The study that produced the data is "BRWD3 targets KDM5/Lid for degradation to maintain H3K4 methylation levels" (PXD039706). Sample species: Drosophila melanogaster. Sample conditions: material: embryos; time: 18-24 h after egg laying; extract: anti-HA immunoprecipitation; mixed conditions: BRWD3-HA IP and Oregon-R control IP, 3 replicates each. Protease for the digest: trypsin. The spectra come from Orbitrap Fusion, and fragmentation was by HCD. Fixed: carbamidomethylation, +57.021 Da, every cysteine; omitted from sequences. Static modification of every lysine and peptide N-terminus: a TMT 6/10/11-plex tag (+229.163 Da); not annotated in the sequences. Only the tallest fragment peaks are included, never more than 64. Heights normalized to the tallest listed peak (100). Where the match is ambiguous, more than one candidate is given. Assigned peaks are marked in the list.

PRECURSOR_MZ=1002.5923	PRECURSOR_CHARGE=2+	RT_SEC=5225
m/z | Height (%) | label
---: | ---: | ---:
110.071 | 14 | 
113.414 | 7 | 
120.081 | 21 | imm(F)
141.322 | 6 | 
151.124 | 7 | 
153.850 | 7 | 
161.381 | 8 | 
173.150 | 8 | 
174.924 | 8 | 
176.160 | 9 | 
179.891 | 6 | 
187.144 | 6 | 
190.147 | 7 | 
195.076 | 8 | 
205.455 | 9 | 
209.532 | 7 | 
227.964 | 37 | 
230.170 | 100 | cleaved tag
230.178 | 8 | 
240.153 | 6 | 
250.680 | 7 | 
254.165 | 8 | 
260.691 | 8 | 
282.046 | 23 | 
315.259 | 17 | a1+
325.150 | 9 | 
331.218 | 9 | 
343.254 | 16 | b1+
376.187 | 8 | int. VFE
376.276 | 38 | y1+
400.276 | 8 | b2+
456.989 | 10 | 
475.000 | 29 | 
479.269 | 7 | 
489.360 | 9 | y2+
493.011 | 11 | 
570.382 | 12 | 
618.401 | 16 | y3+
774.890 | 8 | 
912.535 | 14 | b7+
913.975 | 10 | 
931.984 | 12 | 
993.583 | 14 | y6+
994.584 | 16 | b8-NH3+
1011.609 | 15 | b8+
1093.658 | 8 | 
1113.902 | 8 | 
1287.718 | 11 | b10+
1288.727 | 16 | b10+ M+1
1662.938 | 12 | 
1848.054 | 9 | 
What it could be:
- IGPNSTLVFEVELK (confidence 99%)
PTMs: only the fixed ones; Theoretical neutral mass: 2003.1709 Da; Error: -0.4 ppm; Backbone bonds with an ion: 8 of 13; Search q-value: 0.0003; Protein match: 39 kDa FK506-binding nuclear protein (Fkbp39, P54397); Protein positions: 341-354; Protein's organism: Drosophila melanogaster